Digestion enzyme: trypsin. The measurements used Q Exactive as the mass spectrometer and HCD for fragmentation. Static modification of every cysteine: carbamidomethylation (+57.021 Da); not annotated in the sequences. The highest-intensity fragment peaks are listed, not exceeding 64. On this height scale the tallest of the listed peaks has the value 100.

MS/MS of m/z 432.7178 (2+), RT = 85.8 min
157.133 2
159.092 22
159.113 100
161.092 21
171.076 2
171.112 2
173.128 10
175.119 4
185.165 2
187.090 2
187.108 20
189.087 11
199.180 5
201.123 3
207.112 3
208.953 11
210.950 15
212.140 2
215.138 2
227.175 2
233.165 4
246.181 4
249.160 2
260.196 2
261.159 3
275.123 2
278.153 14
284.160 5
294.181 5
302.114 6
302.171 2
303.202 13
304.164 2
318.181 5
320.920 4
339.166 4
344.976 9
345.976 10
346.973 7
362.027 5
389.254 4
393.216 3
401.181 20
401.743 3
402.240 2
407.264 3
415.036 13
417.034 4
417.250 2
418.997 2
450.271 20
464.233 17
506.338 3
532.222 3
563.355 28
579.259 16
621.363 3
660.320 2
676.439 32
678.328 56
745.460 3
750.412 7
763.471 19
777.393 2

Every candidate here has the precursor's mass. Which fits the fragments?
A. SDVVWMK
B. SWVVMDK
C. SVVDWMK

C, that is, SVVDWMK. Matching b and y ions: 3 for A, 1 for B and 6 for C.

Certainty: 0.99
Annotation:
159.092  W immonium
159.113  a2
187.108  b2
278.153  y2
302.114  DW internal
401.181  VDW internal
464.233  y3
532.222  VDWM internal
579.259  y4
660.320  y5-H2O
678.328  y5
777.393  y6
Further peaks fit a co-eluting peptide: TSILFGVK, 2+, precursor 432.76. Ions: b2 189.087, y2 246.181, b3 302.171, y3 303.202, y4 450.271, y5 563.355, y6 676.439, y7 763.471